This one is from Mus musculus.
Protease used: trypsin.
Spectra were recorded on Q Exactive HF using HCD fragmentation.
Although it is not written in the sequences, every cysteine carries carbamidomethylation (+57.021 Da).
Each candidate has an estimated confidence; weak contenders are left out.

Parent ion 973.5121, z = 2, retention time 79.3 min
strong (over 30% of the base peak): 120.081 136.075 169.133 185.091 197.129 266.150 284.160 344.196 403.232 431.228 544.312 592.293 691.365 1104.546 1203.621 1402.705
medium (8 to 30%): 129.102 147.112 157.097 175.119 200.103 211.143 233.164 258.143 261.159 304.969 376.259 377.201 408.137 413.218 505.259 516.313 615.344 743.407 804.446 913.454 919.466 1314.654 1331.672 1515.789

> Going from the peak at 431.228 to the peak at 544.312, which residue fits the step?
The residue mass of leucine or isoleucine (L/I) is 113.084, which matches the gap of 113.084.

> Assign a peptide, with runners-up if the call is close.
SPVFIAQVGQDLVSQTEK
Match probability: 0.99

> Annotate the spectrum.
120.081 [immonium F], 129.102 [y1-H2O], 147.112 [y1], 157.097 [a2], 169.133 [internal PV-CO], 185.091 [b2], 197.129 [internal PV], 200.103 [internal AQ], 233.164 [internal FI-CO], 258.143 [y2-H2O], 261.159 [internal FI], 266.150 [b3-H2O], 284.160 [b3], 344.196 [internal PVF], 377.201 [y3], 403.232 [a4], 413.218 [b4-H2O], 431.228 [b4], 505.259 [y4], 516.313 [a5], 544.312 [b5], 592.293 [y5], 615.344 [b6], 691.365 [y6], 743.407 [b7], 804.446 [y7], 919.466 [y8], 1104.546 [y10], 1203.621 [y11], 1314.654 [y12-NH3], 1331.672 [y12], 1402.705 [y13], 1515.789 [y14]

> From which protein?
G protein-coupled receptor kinase 5 (Grk5, Q8VEB1), residues 114 to 131.

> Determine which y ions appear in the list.
y1, y3, y4, y5, y6, y7, y8, y10, y11, y12, y13 and y14.

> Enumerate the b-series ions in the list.
b2, b3, b4, b5, b6 and b7.